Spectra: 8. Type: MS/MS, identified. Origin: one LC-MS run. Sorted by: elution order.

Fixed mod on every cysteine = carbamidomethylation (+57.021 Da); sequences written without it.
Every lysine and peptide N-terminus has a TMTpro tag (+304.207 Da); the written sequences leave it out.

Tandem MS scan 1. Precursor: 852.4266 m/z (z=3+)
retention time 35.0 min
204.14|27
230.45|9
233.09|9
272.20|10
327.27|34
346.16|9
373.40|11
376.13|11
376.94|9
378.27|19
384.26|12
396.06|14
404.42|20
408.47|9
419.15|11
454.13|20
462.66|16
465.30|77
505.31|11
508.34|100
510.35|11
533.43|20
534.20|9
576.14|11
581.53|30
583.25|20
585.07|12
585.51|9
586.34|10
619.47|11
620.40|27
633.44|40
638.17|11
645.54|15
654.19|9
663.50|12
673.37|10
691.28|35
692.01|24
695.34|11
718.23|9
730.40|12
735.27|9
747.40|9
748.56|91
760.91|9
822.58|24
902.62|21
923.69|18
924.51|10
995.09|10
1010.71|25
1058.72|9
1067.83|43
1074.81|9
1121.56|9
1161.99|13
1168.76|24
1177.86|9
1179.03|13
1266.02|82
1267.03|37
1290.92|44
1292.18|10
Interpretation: VESAGPGGDSEPTGSTGALAHTPR
Est. probability: 0.99
Cleavages seen: 16 of 23
Taxon: Mus musculus
Identified fragments: b5 748.56 | b11 1290.92 | y11 1067.83 | y13++ 633.44 | y5 581.53 | b3 620.40 | y10 1010.71 | y12 1168.76 | y8 822.58 | b7 902.62 | b2 533.43 | b1 404.42 | y9 923.69 | a4 663.50 | y12++ 585.07 | y12-H2O++ 576.14 | y4 510.35 | y3 373.40 | y9 isotope 924.51 | y2 272.20 | b9 1074.81

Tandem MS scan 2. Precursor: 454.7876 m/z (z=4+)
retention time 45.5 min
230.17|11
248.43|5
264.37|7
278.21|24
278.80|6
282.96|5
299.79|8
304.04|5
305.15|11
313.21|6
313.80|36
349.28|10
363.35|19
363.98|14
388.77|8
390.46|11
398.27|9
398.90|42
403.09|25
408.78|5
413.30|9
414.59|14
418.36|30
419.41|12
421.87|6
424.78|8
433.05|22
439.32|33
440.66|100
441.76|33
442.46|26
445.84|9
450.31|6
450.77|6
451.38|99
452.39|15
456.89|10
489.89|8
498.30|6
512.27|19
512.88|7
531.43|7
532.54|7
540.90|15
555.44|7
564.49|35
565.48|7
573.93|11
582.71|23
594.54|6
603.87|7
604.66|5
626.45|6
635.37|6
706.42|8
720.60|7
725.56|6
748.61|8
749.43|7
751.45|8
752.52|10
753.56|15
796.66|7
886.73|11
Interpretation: IHAVANIGTALK
Est. probability: 0.99
Cleavages seen: 10 of 11
Taxon: Mus musculus
Identified fragments: y1 451.38 | b5++ 398.90 | b3++ 313.80 | y2 564.49 | b1 418.36 | b2++ 278.21 | b7++ 512.27 | b4++ 363.35 | y1 isotope 452.39 | b8++ 540.90 | b1 isotope 419.41 | y2 isotope 565.48 | b2 555.44 | b5 796.66 | b3 626.45 | y3 635.37 | b4 725.56

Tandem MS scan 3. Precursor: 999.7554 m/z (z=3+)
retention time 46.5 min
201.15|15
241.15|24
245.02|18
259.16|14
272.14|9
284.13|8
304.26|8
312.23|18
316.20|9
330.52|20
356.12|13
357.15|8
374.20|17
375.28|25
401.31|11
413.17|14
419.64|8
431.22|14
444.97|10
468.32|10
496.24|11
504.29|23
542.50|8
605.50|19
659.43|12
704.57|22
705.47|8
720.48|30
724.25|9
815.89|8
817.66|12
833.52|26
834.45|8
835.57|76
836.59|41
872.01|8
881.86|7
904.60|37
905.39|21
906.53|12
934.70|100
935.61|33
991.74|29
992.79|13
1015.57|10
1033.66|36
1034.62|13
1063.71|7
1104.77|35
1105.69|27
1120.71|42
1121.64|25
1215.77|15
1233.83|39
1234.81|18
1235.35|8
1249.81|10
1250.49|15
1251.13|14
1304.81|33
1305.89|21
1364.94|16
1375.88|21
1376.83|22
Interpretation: GGGEDDVGEEDEEAAEAEAEAEEAER
Est. probability: 0.99
Cleavages seen: 20 of 25
Taxon: Mus musculus
Identified fragments: b7 934.70 | b6 835.57 | b9 1120.71 | b6 isotope 836.59 | y11 1233.83 | y8 904.60 | y9 1033.66 | y10 1104.77 | b7 isotope 935.61 | y12 1304.81 | b5 720.48 | b8 991.74 | y10 isotope 1105.69 | y7 833.52 | b9 isotope 1121.64 | y3 375.28 | y4 504.29 | y13 isotope 1376.83 | y6 704.57 | y13 1375.88 | y12 isotope 1305.89 | b4 605.50 | y11 isotope 1234.81 | b11 1364.94 | y11-H2O 1215.77 | y9 isotope 1034.62 | b8 isotope 992.79 | y15++ or b6-H2O 817.66 | b10 1249.81 | y9-H2O 1015.57 | y7 isotope 834.45 | y2 304.26 | y6 isotope 705.47 | b2 419.64

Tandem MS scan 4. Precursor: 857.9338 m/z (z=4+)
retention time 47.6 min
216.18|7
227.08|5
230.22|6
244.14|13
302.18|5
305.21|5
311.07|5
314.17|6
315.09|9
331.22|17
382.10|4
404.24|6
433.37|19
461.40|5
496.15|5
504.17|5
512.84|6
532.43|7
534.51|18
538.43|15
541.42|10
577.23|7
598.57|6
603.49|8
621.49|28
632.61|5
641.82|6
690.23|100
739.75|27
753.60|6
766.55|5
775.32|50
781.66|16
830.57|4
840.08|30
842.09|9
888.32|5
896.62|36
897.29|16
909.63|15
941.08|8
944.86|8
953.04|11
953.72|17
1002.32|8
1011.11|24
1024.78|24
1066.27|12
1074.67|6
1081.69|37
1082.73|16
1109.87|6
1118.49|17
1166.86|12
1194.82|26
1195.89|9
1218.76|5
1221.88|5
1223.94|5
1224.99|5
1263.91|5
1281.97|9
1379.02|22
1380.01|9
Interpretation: QTSCQDGLSQDLNEAVPETERLDSK
Est. probability: 0.99
Cleavages seen: 17 of 24
Taxon: Mus musculus
Identified fragments: y9++ 690.23 | y11++ 775.32 | b7 1081.69 | y13++ 896.62 | b3 621.49 | y10++ 739.75 | b8 1194.82 | b6 1024.78 | y9 1379.02 | b1 433.37 | b2 534.51 | y17++ 1118.49 | b4 781.66 | b7 isotope 1082.73 | y2 538.43 | b5 909.63 | y14++ 953.04 | b7++ 541.42 | b8 isotope 1195.89 | y9 isotope 1380.01 | y8 1281.97 | b3-H2O 603.49 | b14++ 941.08 | y7++ 577.23 | a4 753.60 | y4 766.55

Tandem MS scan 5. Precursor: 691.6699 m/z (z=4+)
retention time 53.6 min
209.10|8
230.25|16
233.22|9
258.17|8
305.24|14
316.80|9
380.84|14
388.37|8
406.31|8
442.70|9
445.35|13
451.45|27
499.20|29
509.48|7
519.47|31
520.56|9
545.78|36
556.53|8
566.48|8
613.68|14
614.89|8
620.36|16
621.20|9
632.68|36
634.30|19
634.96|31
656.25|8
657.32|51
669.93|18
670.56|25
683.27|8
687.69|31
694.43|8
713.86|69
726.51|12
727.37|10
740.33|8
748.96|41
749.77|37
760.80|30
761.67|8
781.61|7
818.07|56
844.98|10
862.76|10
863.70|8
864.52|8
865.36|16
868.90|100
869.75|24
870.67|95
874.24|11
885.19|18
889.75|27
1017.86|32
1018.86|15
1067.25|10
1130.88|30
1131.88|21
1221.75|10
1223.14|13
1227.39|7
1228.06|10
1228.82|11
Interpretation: TLLQEQLHALSNDIKK
Est. probability: 0.99
Cleavages seen: 15 of 15
Taxon: Mus musculus
Identified fragments: y7++ 713.86 | y6++ 657.32 | y8++ 748.96 | b3 632.68 | y9+++ 545.78 | b6 1017.86 | b2 519.47 | b7 1130.88 | b4 760.80 | y3++ 499.20 | b5 889.75 | y1 451.45 | b7 isotope 1131.88 | b9++ 669.93 | y10-H2O++ 865.36 | b6 isotope 1018.86 | y5++ 613.68 | b10++ 726.51 | y10++ 874.24 | y2++ 442.70 | b2 isotope 520.56 | b1 406.31 | y8-H2O++ 740.33 | y4++ 556.53 | b4 isotope 761.67 | b6++ 509.48

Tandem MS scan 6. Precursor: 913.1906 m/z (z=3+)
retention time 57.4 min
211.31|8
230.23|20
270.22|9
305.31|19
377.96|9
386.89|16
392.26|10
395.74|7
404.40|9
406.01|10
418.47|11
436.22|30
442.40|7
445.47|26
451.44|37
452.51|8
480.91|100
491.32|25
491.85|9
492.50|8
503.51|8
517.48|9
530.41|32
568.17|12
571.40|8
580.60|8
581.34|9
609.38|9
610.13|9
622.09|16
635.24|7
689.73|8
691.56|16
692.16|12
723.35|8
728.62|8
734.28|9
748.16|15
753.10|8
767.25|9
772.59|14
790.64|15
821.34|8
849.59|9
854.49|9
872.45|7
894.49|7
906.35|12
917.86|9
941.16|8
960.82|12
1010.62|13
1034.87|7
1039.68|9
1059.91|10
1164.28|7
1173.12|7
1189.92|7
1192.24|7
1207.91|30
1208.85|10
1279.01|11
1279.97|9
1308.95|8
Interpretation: SVPTTVAVSSLLAPATNQSSAK
Est. probability: 0.99
Cleavages seen: 12 of 21
Taxon: Mus musculus
Identified fragments: b7++ 480.91 | y1 451.44 | b8++ 530.41 | y9 1207.91 | b2 491.32 | y3++ 305.31 | b5 790.64 | b5-H2O 772.59 | b7 960.82 | y10 1279.01 | b1 392.26 | y9 isotope 1208.85 | b8 1059.91 | y10 isotope 1279.97 | y3 609.38 | y7 1039.68 | y1 isotope 452.51 | b4 689.73 | y12++ 753.10 | y9-H2O 1189.92

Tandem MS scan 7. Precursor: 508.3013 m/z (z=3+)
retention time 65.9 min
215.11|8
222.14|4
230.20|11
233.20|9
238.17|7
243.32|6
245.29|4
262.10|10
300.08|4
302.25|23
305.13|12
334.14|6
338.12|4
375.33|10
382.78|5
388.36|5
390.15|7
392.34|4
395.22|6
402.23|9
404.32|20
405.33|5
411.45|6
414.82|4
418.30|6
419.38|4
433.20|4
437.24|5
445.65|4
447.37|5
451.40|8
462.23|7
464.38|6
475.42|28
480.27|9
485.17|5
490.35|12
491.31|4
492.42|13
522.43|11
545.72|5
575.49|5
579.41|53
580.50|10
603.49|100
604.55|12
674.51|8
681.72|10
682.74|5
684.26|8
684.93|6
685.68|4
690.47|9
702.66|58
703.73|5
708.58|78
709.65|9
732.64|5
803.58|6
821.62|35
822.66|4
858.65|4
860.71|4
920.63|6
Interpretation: VAQVLEGFISR
Est. probability: 0.99
Cleavages seen: 8 of 10
Taxon: Mus musculus
Identified fragments: b3 603.49 | y6 708.58 | b4 702.66 | y5 579.41 | y7 821.62 | b2 475.42 | b3++ 302.25 | b1 404.32 | b7-H2O++ 492.42 | b3 isotope 604.55 | y4 522.43 | y5 isotope 580.50 | y2 or y4++ 262.10 | y3 375.33 | y6-H2O 690.47 | y6 isotope 709.65 | a4 674.51 | y7-H2O 803.58 | y8 920.63 | y7++ 411.45 | a3 575.49 | b4 isotope 703.73 | b1 isotope 405.33 | a2 447.37 | y7 isotope 822.66

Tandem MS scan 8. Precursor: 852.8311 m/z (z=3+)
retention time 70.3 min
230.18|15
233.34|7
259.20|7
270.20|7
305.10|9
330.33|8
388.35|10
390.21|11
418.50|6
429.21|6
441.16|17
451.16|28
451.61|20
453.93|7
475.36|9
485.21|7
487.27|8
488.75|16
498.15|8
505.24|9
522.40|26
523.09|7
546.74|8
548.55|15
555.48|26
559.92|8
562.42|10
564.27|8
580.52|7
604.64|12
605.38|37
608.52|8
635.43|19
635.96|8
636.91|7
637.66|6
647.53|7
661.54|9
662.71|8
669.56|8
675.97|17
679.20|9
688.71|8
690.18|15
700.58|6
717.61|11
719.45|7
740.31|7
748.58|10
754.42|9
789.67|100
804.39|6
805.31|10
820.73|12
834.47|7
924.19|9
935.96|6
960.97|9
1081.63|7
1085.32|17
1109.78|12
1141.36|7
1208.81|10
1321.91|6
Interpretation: M[Oxidation]QSLTLDVLGTSELLLAK
Est. probability: 0.90
Cleavages seen: 9 of 17
Taxon: Mus musculus
Identified fragments: y1 451.16 | b7++ 555.48 | y2 522.40 | y3 635.43 | b10++ 690.18 | b7 1109.78 | b2-H2O 562.42 | y4 748.58 | b8 1208.81 | b9++ 661.54 | b2 580.52 | a7 1081.63 | b9 1321.91

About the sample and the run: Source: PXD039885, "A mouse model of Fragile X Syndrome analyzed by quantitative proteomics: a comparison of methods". The sample under study is from Mus musculus. The study compares seven quantitative proteomics strategies (label-free DDA, BoxCar, DIA, and several TMTpro methods including MS2, SPS-MS3, real-time search and complementary ion quantification) on cerebellum from wild type and Fmr1 knockout mice, a model of Fragile X Syndrome. Four biological replicates per genotype, each pooled from three mice, were prepared. In TMT runs all samples of both genotypes are multiplexed in one run. Experimental condition: material: cerebellum; tmt mix: wild type and Fmr1 knockout. Digest: trypsin. The mass spectrometer used was Orbitrap Eclipse, with HCD as the fragmentation method. Fragments were measured at unit resolution, so match them within 0.5 m/z.